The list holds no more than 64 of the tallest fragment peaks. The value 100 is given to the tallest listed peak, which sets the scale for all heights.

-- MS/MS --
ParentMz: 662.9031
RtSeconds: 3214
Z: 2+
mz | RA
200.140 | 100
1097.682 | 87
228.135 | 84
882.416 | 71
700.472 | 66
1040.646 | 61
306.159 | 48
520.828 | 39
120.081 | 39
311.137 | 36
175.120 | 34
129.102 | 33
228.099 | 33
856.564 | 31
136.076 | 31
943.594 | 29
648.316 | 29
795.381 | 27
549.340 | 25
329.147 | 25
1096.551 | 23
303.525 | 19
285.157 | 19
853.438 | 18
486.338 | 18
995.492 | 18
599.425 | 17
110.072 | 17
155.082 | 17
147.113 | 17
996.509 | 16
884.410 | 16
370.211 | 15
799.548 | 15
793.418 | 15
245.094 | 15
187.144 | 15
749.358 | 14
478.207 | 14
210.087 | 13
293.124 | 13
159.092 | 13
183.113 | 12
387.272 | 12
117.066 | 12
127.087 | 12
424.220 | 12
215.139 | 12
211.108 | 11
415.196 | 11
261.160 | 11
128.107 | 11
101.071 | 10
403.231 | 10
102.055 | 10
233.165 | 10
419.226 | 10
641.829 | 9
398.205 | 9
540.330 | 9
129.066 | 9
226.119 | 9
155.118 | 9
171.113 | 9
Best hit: NLGPSGVTIVIVR (very high)
Mods: none; Calculated mass: 1323.7874 Da; Intensity explained: 48%; Bond coverage: 10 of 12; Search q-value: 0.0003; Protein: Phosphoserine aminotransferase (serC, A0ABT6TDC8); Protein positions: 198-210; Measured neutral mass: 1323.792 Da
Matched peaks:
127.087 internal GP-CO
155.082 internal GP
171.113 internal LG
175.120 y1
187.144 internal TI-CO
200.140 a2
211.108 b2-NH3
215.139 internal TI
228.135 b2
285.157 b3
387.272 y3
486.338 y4
520.828 y10(2+)
540.330 y11-H2O(2+)
549.340 y11(2+)
599.425 y5
700.472 y6
799.548 y7
856.564 y8
943.594 y9
1040.646 y10
1097.682 y11

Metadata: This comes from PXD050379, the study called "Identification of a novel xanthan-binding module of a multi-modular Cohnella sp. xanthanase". The origin of the sample is Cohnella sp. The sample: strain: 56 VKM B-36720; genome: JAZDQE000000000; material: culture supernatant (secretome); extract: in-gel tryptic digest. Enzyme: trypsin. Data were collected with HCD fragmentation on Q Exactive HF.